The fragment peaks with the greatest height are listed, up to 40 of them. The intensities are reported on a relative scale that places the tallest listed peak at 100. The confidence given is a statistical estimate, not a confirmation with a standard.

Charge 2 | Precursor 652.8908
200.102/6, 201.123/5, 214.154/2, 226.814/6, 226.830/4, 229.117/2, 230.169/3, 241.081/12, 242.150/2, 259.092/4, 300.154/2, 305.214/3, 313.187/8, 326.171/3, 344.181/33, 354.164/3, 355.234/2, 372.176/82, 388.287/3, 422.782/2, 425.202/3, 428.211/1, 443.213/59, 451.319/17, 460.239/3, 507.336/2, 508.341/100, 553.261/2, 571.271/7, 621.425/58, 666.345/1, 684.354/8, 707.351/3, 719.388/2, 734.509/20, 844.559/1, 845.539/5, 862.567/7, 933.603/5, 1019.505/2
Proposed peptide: [Acetyl]-TDIAQLLGK[TMTpro] - 0.99
PTMs: acetylation on the N-terminus and a TMTpro tag on K9; Theoretical neutral mass: 1303.7672 Da; Backbone bonds with an ion: 7 of 8; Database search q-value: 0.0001
Marked peaks: 451.319 y1, 508.341 y2, 621.425 y3, 734.509 y4, 862.567 y5, 933.603 y6, 259.092 b2, 372.176 b3, 443.213 b4, 571.271 b5, 684.354 b6, 845.539 y5-NH3, 241.081 b2-H2O, 354.164 b3-H2O, 425.202 b4-H2O, 553.261 b5-H2O, 666.345 b6-H2O, 344.181 a3, 200.102 internal AQ, 201.123 internal DI-CO, 214.154 internal QL-CO, 229.117 internal DI, 242.150 internal QL, 300.154 internal DIA, 313.187 internal IAQ, 355.234 internal QLL, 428.211 internal DIAQ, 305.214 intact tag

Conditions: Digestion was done with trypsin. MS used: Orbitrap Fusion Lumos.